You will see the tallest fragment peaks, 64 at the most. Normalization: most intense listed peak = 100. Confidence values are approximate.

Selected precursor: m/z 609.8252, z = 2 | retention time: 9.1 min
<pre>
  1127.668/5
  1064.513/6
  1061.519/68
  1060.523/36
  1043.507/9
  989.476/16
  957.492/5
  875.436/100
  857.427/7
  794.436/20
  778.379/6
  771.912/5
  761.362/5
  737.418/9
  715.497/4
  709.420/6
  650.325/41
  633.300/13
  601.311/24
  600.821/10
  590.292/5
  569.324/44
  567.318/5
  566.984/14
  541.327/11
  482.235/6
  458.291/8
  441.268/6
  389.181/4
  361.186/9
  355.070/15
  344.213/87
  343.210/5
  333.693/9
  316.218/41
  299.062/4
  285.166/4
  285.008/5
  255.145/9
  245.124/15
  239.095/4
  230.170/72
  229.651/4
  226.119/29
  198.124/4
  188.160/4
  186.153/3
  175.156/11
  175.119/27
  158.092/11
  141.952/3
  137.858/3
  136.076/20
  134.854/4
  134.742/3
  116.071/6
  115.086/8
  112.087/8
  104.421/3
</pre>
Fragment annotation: y(1) +R = 175.119 | y(4) +GYS = 482.235 | y(6) +PA = 650.325 | y(7) +Q = 778.379 | y(8) +P = 875.436 | b(1) +(+229.16)-N = 344.213 | b(2) +P = 441.268 | b(3) +Q = 569.324 | b(5) +PA = 737.418 | b(6) +G = 794.436 | b(7) +Y = 957.492 | y(1)-NH3 = 158.092 | y(2)-NH3 = 245.124 | y(6)-NH3 = 633.300 | y(7)-NH3 = 761.362 | y(8)-H2O = 857.427 | a(1) = 316.218 | a(3) = 541.327 | a(5) = 709.420 | prec-H2O++ = 600.821 | prec-NH3++ = 601.311 | internal PQ-CO = 198.124 | internal PQ = 226.119 | internal PAGY = 389.181 | immonium R-NH3 = 112.087 | immonium Y = 136.076 | cleaved tag = 230.170
Possible peptides:
1. (+229.16)-NPQPAGYSR (confidence 99%)
Modified residues: a TMT 6/10/11-plex tag on the N-terminus | Molecular formula: C50[13C]4H84N15[15N]O16 | Precursor mass error: +0.2 ppm | Explained intensity: 68% | Bonds covered: 7 of 8 | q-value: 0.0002 | Precursor neutral mass: 1217.636 Da | Residues whose order the peaks leave open: P4-A5

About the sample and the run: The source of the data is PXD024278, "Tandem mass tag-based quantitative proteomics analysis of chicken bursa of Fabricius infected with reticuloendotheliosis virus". This sample is of Gallus gallus origin. Digestion of the proteins employed trypsin. Fragmentation by HCD; spectra measured on Q Exactive Plus.